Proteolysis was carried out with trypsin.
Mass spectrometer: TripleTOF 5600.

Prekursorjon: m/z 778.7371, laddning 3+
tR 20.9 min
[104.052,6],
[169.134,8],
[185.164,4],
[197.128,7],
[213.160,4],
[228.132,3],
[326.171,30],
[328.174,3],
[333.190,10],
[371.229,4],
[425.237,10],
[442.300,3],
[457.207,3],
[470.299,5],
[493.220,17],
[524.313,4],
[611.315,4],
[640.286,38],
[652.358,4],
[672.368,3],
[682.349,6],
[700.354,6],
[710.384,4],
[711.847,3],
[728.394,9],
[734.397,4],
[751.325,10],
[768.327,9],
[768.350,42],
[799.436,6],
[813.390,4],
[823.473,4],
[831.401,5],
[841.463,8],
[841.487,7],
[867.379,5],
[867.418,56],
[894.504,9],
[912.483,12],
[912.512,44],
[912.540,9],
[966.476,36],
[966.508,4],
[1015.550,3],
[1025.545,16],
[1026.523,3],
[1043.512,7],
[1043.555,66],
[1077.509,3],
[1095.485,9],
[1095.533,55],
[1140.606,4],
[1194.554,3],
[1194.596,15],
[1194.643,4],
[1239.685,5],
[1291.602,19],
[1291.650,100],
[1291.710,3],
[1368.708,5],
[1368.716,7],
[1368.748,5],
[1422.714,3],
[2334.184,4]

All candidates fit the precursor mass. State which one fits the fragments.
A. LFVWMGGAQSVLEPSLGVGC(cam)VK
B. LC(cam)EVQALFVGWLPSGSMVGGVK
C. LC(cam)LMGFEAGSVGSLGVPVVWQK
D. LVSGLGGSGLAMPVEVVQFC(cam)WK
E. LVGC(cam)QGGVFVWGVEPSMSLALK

Answer: D

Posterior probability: 99%
Annotation:
104.052	Imm-M
169.134	int PV-CO
185.164	a2
197.128	int PV
213.160	b2
228.132	int VQ
326.171	int PVE
333.190	y2
425.237	int PVEV
442.300	a5
470.299	b5
493.220	y3
640.286	y4
710.384	b9-H2O
711.847	y11 2+
728.394	b9
751.325	y5-NH3
768.350	y5
823.473	b10-H2O
841.487	b10
867.418	y6
894.504	b11-H2O
912.512	b11
966.476	y7
1025.545	b12-H2O
1043.555	b12
1077.509	y8-H2O
1095.533	y8
1140.606	b13
1194.596	y9
1239.685	b14
1291.650	y10
1368.716	b15
2334.184	prec